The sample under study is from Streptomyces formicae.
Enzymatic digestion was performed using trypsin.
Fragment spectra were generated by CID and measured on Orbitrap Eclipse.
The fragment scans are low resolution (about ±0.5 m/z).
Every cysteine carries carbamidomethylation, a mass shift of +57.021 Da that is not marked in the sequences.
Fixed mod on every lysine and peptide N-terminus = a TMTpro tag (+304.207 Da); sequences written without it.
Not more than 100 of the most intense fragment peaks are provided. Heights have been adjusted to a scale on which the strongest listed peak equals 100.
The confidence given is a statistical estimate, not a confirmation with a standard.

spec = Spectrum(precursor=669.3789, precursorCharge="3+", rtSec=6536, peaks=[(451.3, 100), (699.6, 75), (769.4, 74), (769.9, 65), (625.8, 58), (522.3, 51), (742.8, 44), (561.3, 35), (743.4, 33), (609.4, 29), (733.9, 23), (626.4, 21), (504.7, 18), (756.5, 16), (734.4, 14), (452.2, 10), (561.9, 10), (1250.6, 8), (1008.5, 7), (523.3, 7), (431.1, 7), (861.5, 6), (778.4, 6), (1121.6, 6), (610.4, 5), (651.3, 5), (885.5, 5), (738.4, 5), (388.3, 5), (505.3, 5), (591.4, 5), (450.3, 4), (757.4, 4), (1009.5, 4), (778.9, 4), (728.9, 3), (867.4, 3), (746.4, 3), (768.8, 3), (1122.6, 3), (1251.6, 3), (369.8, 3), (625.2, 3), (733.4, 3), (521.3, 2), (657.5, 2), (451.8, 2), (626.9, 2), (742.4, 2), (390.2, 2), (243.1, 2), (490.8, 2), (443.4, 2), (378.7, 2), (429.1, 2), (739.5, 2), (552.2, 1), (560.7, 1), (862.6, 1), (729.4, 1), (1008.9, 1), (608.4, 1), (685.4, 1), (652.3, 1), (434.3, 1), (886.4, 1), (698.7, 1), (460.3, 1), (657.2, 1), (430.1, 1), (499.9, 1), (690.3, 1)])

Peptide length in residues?
It has 12 residues.

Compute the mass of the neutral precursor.
Applying (m/z − 1.00728) × 3 yields 2005.115 Da.

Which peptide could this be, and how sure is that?
AWLADFLEFSAK
Match probability: 99%

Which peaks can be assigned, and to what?
451.3 is y1; 504.7 is b6^2; 522.3 is y2; 523.3 is y2 M+1; 561.3 is b7^2; 591.4 is y3-18; 609.4 is y3; 610.4 is y3 M+1; 625.8 is b8^2; 699.6 is b9^2; 733.9 is b10-18^2; 738.4 is y4-18; 739.5 is y4-18 M+1; 742.8 is b10^2; 746.4 is b4; 756.5 is y4; 757.4 is y4 M+1; 769.4 is b11-18^2; 778.4 is b11^2; 861.5 is b5; 862.6 is b5 M+1; 867.4 is y5-18; 885.5 is y5; 886.4 is y5 M+1; 1008.5 is b6; 1121.6 is b7; 1122.6 is b7 M+1; 1250.6 is b8; 1251.6 is b8 M+1